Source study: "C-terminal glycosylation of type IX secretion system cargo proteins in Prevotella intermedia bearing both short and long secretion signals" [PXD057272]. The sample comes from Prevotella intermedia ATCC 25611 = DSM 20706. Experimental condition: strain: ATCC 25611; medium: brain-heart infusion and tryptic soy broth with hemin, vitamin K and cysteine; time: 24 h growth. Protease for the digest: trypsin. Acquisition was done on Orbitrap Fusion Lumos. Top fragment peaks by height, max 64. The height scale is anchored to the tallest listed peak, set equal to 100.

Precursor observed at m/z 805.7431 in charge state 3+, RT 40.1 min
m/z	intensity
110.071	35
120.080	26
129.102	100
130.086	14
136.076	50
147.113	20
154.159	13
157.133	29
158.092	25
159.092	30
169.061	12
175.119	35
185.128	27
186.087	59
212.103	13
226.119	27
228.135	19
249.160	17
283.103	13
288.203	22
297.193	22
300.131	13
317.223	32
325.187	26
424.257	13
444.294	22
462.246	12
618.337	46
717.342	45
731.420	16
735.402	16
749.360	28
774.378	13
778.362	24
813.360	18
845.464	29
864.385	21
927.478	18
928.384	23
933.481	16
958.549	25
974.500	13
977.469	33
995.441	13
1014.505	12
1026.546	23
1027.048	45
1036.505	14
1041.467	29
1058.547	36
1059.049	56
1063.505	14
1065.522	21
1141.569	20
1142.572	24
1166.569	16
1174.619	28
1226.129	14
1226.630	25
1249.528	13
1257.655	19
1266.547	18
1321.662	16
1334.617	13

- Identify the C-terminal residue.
  Arginine, symbol R.

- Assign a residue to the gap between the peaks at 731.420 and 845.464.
  Gap: 114.044 | Match: asparagine (N) | Residue mass: 114.043

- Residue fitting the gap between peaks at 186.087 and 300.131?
  Subtraction gives 114.044, which matches the residue mass of asparagine (N) (114.043).

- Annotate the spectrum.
  a2+ = 158.09 | imm. W = 159.09 | b2-NH3+ = 169.06 | y1+ = 175.12 | b2+ = 186.09 | int. PAG = 226.12 | int. AGV = 228.14 | b3-NH3+ = 283.10 | b3+ = 300.13 | int. PAGV = 325.19 | int. PAGVV = 424.26 | y3+ = 462.25 | y5+ = 618.34 | y6+ = 731.42 | y13-NH3++ = 774.38 | y7+ = 845.46 | y8+ = 958.55 | y17++ = 974.50 | y19-CH4SO++ = 1026.55 | y19-CH4SO++ isotope = 1027.05 | y19++ = 1058.55 | y19++ isotope = 1059.05 | y21-NH3++ = 1142.57 | y10+ = 1174.62 | y11-CH4SO+ = 1257.66 | y11+ = 1321.66

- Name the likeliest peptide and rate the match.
  NANPAGVVQDKM[Oxidation]SELNIGVTWR
Reliability: very high
Likely interfering peptide: KSDGSLEPLSM[Oxidation]NVIDTGM[Oxidation]GFER/3 at m/z 805.71, with b7+ = 717.34 | y7+ = 813.36 | b9+ = 927.48 | y8+ = 928.38 | b10+ = 1014.51 | y9+ = 1041.47